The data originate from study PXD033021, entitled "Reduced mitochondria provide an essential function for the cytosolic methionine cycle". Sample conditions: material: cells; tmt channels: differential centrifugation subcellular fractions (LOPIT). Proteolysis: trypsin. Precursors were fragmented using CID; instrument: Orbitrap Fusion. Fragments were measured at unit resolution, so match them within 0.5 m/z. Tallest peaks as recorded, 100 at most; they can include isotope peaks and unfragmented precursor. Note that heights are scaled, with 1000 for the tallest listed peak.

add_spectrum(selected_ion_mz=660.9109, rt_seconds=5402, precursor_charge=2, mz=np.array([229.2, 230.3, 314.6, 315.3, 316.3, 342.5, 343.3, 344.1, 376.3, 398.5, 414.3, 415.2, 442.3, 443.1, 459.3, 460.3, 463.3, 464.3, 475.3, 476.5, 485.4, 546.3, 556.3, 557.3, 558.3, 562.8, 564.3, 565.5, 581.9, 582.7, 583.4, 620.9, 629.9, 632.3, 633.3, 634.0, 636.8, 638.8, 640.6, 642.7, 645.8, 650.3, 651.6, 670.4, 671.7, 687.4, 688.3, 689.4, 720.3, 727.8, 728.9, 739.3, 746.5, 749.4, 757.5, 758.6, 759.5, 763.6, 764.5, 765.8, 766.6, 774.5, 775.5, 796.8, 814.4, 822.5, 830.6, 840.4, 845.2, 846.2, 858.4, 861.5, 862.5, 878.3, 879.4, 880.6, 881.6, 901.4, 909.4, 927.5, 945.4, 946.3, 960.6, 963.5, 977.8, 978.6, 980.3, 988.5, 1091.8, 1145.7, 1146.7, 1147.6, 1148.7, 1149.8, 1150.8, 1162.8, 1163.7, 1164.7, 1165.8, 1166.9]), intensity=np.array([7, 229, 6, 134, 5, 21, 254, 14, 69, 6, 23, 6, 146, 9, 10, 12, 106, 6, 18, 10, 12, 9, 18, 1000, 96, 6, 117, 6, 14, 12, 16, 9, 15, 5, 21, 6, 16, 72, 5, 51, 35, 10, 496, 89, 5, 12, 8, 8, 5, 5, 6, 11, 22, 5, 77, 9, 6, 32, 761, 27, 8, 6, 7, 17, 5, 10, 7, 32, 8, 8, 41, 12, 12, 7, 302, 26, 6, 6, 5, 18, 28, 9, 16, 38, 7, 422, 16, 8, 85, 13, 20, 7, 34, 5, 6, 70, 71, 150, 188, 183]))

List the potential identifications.
(tmt)-IVDISTSK(tmt) (99%)

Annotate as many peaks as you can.
376.3 → y1
463.3 → y2
564.3 → y3
764.5 → y5
879.4 → y6
978.6 → y7
343.3 → b1
442.3 → b2
557.3 → b3
670.4 → b4
757.5 → b5
858.4 → b6
945.4 → b7
633.3 → y4-H2O
746.5 → y5-H2O
840.4 → b6-H2O
315.3 → a1
414.3 → a2
651.6 → precursor-H2O²⁺
464.3 → y2 iso1
558.3 → b3 iso1
758.6 → b5 iso1
880.6 → y6 iso1
946.3 → b7 iso1

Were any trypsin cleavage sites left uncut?
There are none.

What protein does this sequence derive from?
Eukaryotic translation initiation factor 5A (PAPYR_5314, A0ABQ8UHU4), residues 43 to 50.

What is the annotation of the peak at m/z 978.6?
The signal at m/z 978.6 is annotated y7: the last 7 residues (VDISTSK), charge 1+.

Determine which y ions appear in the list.
y1, y2, y3, y5, y6 and y7.